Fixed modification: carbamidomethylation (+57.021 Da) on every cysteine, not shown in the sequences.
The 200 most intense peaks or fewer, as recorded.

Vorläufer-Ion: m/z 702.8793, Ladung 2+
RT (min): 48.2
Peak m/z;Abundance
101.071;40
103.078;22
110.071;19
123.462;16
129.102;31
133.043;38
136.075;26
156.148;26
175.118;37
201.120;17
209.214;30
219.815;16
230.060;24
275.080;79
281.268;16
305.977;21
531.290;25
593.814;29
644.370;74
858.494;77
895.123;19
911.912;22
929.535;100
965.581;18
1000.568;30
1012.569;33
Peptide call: LSQM(ox)ATILNLER
Probability: 0.99
Monoisotopic mass: 1403.7443 Da; Intensity explained: 49%; Bonds covered: 6 of 11; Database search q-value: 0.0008; Protein match: Conserved oligomeric Golgi complex subunit 4 (COG4, Q9H9E3); Position in protein: 730-741; Organism: Homo sapiens; Observed mass: 1403.744 Da; Residues the ladder does not order: L1-S2, Q3-M4, T6-I7, N9-E11
What each peak is:
  101.071 Imm-Q
  175.118 y1
  201.120 b2
  531.290 y4
  593.814 y10-H2O++
  644.370 y5
  858.494 y7
  929.535 y8
  1012.569 y9-CH4SO

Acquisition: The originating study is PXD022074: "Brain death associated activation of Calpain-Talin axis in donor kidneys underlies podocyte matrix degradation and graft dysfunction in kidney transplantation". Derived from Homo sapiens. Sample details: run type: fraction series; material: kidney cortex biopsy, pooled; fraction: gel slice 09. Protease: trypsin. Instrument | Q Exactive HF.